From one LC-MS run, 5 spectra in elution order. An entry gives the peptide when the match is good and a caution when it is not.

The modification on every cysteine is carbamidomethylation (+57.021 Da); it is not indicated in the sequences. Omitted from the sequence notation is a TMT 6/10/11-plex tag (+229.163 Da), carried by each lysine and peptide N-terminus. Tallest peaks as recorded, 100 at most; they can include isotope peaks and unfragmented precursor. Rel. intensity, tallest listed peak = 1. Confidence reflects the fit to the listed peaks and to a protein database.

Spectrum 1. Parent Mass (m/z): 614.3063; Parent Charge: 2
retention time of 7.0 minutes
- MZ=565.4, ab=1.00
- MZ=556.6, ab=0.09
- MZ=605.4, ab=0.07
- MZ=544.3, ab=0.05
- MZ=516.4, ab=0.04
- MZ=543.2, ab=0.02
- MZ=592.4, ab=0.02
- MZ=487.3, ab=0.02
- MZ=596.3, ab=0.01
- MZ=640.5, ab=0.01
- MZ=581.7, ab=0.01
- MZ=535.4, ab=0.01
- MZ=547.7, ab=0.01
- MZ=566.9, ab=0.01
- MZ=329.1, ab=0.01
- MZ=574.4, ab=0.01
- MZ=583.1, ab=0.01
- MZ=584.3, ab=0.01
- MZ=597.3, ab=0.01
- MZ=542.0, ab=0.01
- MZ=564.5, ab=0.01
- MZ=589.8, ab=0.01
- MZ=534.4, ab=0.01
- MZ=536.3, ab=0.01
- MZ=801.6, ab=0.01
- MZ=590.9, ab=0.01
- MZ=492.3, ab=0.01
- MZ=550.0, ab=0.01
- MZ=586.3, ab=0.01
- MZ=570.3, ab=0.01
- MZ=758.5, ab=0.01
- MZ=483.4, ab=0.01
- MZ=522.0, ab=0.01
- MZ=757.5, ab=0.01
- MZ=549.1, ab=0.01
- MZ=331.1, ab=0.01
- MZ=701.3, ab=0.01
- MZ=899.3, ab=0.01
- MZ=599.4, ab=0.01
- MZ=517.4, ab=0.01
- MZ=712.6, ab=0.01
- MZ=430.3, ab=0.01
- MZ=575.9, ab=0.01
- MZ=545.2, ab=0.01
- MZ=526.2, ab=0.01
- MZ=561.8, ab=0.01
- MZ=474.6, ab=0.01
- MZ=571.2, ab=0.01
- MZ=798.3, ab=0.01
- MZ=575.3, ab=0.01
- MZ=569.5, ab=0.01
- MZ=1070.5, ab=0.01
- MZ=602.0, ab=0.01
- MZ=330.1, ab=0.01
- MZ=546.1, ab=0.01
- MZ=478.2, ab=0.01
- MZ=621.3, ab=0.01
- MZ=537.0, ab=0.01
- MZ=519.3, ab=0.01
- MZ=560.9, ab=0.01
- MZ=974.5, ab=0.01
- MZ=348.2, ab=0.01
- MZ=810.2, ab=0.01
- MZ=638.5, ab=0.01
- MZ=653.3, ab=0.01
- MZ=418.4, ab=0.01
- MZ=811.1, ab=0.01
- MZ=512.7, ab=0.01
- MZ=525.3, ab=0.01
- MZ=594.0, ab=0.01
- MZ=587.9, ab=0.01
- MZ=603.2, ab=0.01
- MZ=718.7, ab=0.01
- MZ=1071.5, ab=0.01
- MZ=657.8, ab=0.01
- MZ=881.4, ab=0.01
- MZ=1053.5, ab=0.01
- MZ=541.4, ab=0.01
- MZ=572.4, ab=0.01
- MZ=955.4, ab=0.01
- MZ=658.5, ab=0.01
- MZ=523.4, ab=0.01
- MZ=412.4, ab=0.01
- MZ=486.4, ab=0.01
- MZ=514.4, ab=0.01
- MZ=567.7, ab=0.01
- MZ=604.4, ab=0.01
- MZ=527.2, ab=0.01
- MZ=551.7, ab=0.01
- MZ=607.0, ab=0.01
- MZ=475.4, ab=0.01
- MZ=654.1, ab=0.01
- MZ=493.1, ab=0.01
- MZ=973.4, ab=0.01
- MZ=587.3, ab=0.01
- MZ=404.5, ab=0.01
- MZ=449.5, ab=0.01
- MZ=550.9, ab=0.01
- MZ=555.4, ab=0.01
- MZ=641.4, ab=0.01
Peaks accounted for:
544.3: b4-H2O
565.4: p-H3PO4++
605.4: p-H2O++
545.2: b4-H2O iso1
Best hit: TSGSRT(ph)PGR (speculative); else TSGS(ph)RTPGR (speculative); else TS(ph)GSRTPGR (speculative); else T(ph)SGSRTPGR (speculative)
The site of the modification is ambiguous.

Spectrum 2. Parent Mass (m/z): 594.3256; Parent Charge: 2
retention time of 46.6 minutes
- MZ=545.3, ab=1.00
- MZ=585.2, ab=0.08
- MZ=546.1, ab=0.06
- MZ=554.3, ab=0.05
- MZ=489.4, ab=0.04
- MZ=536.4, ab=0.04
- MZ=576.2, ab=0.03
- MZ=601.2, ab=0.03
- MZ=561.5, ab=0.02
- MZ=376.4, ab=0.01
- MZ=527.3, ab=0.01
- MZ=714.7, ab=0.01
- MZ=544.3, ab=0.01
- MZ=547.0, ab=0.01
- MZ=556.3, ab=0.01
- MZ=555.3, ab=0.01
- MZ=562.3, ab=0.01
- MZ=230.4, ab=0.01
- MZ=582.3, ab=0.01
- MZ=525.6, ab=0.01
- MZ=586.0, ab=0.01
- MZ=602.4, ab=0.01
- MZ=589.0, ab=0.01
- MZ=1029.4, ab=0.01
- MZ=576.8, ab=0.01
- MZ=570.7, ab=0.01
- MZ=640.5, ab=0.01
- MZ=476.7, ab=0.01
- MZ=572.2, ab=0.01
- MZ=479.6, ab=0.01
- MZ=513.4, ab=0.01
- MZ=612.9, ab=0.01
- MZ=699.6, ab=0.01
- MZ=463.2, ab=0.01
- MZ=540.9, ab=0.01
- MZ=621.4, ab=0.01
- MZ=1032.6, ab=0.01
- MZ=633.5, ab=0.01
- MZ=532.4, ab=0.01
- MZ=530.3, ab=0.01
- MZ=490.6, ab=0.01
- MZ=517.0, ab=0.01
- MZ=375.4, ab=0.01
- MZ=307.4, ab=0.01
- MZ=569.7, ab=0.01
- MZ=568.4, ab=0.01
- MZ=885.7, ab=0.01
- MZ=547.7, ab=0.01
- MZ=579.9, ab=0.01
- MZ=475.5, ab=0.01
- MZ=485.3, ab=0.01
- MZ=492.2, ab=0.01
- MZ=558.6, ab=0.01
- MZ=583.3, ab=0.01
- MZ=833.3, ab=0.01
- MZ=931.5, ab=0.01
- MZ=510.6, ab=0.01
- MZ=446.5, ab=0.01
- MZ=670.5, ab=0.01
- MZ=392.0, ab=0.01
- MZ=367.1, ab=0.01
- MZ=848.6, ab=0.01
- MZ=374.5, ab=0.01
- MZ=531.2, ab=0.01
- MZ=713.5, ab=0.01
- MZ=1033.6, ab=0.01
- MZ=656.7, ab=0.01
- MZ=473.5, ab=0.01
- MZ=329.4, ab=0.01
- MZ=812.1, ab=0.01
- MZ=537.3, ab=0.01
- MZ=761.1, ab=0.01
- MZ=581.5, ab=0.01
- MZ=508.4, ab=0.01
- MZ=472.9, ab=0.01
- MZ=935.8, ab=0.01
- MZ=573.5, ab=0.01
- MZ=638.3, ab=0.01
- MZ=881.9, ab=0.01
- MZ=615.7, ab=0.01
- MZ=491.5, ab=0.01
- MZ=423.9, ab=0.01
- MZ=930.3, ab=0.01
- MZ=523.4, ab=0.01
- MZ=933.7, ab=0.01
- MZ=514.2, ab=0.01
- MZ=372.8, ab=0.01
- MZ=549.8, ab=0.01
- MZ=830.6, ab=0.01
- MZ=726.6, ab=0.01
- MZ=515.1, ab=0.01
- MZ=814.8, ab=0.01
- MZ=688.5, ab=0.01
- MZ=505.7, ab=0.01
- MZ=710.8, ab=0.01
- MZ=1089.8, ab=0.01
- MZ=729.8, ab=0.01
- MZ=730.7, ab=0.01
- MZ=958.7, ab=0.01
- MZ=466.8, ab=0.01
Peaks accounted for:
489.4: y2
601.2: b5-H3PO4
545.3: p-H3PO4++
585.2: p-H2O++
490.6: y2 iso1
602.4: b5-H3PO4 iso1
Best hit: GS(ph)TGSLK (tentative); else GST(ph)GSLK (speculative); else GSTGS(ph)LK (speculative)
The site of the modification is ambiguous.

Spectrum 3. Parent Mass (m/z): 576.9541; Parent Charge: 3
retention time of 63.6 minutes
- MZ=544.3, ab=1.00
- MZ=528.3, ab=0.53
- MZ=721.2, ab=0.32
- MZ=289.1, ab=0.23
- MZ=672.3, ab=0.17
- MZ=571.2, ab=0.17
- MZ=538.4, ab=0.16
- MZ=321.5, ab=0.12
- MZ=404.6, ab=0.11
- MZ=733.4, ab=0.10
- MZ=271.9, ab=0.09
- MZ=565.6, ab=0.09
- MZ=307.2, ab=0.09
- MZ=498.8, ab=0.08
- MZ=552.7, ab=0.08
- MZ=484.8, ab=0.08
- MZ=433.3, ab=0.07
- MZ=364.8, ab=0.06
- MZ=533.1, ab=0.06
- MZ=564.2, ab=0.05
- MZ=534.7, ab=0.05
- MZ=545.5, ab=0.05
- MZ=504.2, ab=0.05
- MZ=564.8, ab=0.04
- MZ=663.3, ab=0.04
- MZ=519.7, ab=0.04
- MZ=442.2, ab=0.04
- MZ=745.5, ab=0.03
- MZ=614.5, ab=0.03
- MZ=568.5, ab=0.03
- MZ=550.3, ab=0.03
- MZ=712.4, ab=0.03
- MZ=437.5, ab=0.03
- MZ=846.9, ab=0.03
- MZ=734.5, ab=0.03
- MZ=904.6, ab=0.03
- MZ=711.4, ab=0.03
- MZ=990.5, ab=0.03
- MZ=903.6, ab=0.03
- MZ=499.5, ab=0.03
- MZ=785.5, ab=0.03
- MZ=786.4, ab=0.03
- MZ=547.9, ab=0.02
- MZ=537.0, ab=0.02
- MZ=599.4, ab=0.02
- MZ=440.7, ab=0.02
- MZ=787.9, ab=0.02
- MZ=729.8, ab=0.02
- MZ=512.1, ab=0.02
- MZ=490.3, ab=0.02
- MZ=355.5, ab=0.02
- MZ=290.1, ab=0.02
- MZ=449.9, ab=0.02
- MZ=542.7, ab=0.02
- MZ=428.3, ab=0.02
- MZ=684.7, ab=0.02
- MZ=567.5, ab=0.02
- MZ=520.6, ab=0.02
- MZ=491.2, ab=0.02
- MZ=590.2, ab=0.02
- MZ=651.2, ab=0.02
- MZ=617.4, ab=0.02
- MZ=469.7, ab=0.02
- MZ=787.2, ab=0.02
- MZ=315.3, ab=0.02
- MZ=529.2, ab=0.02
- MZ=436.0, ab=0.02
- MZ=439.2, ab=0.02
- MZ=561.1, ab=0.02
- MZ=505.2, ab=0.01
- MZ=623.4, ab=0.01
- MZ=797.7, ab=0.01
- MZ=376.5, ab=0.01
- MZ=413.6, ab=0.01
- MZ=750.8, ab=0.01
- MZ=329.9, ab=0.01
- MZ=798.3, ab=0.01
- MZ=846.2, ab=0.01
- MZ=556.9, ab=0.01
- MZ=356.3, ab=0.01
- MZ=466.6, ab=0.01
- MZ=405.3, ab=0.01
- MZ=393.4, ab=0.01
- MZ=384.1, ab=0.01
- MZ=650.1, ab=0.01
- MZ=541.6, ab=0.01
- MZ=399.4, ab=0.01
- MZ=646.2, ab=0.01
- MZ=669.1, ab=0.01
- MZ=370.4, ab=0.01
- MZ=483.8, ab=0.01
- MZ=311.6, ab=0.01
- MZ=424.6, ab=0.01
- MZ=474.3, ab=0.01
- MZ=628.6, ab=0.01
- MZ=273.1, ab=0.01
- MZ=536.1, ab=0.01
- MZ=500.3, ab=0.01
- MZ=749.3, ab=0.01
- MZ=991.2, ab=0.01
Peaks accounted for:
289.1: y2
533.1: y4
733.4: y6
903.6: y8
990.5: y9
672.3: y12++
498.8: b7++
721.2: b11++
271.9: b3-H3PO4++
321.5: b4-H3PO4++
364.8: b5-H3PO4++
785.5: b6-H3PO4
614.5: b10-H3PO4++
544.3: p-H3PO4+++
571.2: p-H2O+++
734.5: y6 iso1
Best hit: RSS(ph)VSGISLEDNR (fair); else RS(ph)SVSGISLEDNR (speculative)
The site of the modification is ambiguous.

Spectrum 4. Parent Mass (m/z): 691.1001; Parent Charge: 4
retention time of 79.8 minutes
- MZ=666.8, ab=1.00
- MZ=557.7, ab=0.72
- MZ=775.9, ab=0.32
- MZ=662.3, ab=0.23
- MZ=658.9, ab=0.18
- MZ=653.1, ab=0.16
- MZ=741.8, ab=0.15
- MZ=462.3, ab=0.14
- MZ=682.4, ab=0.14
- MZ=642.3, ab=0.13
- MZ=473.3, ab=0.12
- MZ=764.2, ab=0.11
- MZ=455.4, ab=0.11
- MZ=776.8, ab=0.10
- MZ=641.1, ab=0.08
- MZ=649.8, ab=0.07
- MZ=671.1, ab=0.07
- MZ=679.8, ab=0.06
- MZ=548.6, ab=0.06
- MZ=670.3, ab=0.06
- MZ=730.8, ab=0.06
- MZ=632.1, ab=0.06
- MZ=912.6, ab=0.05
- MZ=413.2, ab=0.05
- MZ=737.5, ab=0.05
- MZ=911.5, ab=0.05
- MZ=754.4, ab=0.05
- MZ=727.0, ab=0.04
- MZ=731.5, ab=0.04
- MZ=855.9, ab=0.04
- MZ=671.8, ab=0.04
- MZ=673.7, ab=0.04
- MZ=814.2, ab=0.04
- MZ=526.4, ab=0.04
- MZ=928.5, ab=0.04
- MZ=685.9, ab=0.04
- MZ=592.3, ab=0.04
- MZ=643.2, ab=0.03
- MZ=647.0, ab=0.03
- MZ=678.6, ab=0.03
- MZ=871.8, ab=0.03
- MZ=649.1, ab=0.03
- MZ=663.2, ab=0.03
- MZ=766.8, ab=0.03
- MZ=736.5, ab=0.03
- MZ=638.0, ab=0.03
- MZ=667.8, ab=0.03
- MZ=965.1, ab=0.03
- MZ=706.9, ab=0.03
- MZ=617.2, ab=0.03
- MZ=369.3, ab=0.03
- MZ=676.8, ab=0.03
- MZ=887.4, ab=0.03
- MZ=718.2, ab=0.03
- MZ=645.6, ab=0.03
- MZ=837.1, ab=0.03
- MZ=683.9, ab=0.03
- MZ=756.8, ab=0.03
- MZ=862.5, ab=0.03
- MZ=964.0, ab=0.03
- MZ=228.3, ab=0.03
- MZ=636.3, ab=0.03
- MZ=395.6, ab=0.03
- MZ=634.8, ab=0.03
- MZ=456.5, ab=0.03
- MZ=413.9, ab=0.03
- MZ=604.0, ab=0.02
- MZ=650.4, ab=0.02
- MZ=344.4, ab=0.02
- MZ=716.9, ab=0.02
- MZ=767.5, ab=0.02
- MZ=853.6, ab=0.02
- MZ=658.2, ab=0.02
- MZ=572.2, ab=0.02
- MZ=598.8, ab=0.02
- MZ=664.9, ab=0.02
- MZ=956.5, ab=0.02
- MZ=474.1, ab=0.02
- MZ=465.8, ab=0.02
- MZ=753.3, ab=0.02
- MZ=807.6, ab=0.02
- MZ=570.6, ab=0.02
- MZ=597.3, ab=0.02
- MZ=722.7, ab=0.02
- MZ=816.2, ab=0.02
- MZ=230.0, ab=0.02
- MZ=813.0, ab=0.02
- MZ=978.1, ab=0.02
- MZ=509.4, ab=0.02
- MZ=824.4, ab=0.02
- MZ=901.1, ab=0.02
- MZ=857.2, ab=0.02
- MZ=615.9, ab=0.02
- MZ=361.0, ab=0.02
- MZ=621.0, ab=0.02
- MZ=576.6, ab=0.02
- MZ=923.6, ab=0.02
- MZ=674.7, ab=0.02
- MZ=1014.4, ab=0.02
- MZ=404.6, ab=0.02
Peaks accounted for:
473.3: y2
557.7: y6++
641.1: y7++
650.4: b3
462.3: b6++
741.8: b11++
634.8: b10-H3PO4++
775.9: b12-H3PO4++
455.4: b2-H3PO4 or y2-H2O
666.8: p-H3PO4++++
474.1: y2 iso1
Best hit: RS(ph)PSADQSLDDS(ph)PSKVPK (good); else RSPS(ph)ADQSLDDS(ph)PSKVPK (speculative)
The site of the modification is ambiguous.

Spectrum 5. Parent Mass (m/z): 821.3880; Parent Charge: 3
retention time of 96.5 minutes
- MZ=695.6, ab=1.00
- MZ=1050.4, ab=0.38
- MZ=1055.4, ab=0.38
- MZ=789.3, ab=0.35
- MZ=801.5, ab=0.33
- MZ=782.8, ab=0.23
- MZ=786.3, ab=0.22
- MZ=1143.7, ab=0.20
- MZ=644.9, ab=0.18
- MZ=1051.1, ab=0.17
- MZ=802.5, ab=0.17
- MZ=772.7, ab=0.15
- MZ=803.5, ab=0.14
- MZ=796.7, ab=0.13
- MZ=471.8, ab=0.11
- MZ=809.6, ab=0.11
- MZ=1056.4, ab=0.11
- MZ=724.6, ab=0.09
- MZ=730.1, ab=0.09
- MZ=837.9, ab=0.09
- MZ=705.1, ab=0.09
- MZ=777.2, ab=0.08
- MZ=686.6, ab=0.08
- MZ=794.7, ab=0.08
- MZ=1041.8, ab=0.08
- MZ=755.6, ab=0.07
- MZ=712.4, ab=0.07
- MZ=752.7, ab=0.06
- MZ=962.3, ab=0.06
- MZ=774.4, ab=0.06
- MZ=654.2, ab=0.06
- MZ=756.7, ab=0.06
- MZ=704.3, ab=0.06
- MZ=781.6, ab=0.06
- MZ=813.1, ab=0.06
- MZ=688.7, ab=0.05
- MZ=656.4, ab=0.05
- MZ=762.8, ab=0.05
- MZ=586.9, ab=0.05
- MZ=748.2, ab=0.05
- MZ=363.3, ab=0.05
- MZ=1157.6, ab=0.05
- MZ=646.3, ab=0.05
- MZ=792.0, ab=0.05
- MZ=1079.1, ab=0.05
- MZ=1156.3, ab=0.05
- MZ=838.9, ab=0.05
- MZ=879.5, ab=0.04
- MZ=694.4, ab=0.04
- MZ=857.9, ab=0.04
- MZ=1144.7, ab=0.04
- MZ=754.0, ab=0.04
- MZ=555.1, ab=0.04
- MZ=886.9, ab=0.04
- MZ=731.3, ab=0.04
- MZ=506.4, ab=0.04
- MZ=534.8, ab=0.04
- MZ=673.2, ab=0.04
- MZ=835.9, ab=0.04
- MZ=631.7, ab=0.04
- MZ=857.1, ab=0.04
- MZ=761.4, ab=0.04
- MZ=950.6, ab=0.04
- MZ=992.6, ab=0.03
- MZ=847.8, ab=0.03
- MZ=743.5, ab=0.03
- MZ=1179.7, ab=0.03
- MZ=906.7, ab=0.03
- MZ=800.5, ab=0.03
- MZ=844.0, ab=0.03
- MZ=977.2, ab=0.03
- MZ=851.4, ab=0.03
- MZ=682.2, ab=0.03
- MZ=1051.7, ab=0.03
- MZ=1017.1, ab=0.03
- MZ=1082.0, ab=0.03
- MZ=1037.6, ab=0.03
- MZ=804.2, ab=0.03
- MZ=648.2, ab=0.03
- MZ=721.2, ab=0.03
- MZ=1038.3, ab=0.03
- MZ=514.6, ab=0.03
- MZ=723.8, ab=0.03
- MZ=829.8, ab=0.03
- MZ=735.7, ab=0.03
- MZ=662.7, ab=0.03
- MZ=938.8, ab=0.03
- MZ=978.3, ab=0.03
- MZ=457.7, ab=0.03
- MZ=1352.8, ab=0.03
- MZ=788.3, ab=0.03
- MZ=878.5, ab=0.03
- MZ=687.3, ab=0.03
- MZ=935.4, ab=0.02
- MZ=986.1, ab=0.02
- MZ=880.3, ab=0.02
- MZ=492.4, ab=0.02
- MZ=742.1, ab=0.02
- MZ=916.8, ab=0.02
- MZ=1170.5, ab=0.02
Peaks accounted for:
363.3: y4
1055.4: y10
755.6: b3
471.8: b5++
1050.4: b15++
1143.7: b17++
695.6: b9-H2O++
837.9: b12-H3PO4++
1056.4: y10 iso1
Best hit: KPASVS(ph)PTTPTS(ph)PTEGEAS (tentative); else KPASVS(ph)PTT(ph)PTSPTEGEAS (speculative); else KPASVS(ph)PT(ph)TPTSPTEGEAS (speculative); else KPASVSPTT(ph)PTS(ph)PTEGEAS (speculative)
The site of the modification is ambiguous.

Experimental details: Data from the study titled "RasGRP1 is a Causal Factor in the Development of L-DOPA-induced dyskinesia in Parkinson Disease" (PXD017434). Derived from Mus musculus. The study asks how striatal RasGRP1 contributes to L-DOPA-induced dyskinesia in a 6-hydroxydopamine lesioned mouse model of Parkinson disease. Striatum from wild type and RasGRP1 knockout mice treated with L-DOPA was analysed by TMT-labelled phosphoproteomics, with both genotypes multiplexed in each plex. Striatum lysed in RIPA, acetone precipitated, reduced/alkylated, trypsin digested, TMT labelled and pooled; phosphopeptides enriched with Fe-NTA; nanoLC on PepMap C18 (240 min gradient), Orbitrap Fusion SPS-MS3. The sample: material: striatum; treatment: L-DOPA; extract: phosphopeptide enrichment (Fe-NTA). Proteolytic enzyme: trypsin. Instrument: Orbitrap Fusion; fragmentation: CID. Fragment masses are of low resolution, good to about 0.5 m/z.